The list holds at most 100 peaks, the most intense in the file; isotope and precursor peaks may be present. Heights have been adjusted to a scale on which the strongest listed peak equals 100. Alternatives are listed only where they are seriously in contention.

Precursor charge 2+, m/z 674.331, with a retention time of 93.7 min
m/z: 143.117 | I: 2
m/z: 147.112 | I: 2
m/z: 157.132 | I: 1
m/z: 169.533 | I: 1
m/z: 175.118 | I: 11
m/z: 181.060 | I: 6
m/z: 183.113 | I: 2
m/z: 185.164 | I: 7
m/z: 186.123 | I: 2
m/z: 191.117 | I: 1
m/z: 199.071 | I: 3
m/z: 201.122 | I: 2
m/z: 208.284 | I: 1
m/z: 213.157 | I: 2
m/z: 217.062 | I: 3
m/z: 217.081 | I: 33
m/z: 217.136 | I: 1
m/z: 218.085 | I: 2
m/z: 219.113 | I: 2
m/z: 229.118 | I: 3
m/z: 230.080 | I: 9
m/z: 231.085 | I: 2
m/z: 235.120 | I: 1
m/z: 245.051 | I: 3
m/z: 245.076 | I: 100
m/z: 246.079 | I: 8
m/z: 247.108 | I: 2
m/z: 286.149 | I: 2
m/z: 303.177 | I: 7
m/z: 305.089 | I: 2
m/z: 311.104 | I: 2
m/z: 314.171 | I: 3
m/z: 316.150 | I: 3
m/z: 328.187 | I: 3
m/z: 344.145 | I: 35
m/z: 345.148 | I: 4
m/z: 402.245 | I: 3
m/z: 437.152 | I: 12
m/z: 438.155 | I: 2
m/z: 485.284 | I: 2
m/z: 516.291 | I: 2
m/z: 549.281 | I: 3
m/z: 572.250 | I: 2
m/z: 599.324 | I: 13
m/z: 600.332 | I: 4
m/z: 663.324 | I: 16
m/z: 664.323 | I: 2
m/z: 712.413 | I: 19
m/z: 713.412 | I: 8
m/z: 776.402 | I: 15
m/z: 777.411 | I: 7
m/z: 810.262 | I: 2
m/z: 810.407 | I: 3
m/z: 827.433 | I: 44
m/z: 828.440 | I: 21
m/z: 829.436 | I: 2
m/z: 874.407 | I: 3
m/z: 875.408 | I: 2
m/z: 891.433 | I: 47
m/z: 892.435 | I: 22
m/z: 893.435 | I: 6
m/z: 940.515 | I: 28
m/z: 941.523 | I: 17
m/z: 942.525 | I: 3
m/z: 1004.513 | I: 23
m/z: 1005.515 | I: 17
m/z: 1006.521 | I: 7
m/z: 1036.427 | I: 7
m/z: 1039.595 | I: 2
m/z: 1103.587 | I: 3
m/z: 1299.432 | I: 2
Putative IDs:
  DEVLDLNM[Oxidation]VQR 35%
  DEVLDINM[Oxidation]VQR 30%
  DEVIDLNM[Oxidation]VQR 30%
Labelled peaks (top candidate): y1 at 175.118, y2 at 303.177, y3 at 402.245, y4 at 549.281, y5 at 663.324, y6 at 776.402, y7 at 891.433, y8 at 1004.513, y9 at 1103.587, b2 at 245.076, b3 at 344.145, b5 at 572.250, y2-NH3 at 286.149, y4-CH4SO at 485.284, y5-CH4SO at 599.324, y6-CH4SO at 712.413, y7-CH4SO at 827.433, y7-NH3 at 874.407, y8-CH4SO at 940.515, a2 at 217.081, a3 at 316.150, internal VL-CO at 185.164, internal EV-CO at 201.122, internal VL at 213.157, internal EV at 229.118, internal M[Oxidation]V at 247.108, internal VLD at 328.187, a2 M+1 at 218.085, b2 M+1 at 246.079, b3 M+1 at 345.148, y5-CH4SO M+1 at 600.332, y5 M+1 at 664.323, y6-CH4SO M+1 at 713.412, y6 M+1 at 777.411, y7-CH4SO M+1 at 828.440, y7-CH4SO M+2 at 829.436, y7-NH3 M+1 at 875.408, y7 M+1 at 892.435, y7 M+2 at 893.435, y8-CH4SO M+1 at 941.523, y8-CH4SO M+2 at 942.525, y8 M+1 at 1005.515, y8 M+2 at 1006.521

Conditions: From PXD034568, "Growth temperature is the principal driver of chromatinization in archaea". Experimental condition: organism: Methanomassiliicoccus luminyensis; strain: DSM 25720; material: cells; extract: whole cell extract; time: 10 days growth. Enzymatic digestion was performed using trypsin. Instrument: Q Exactive (fragmentation by HCD).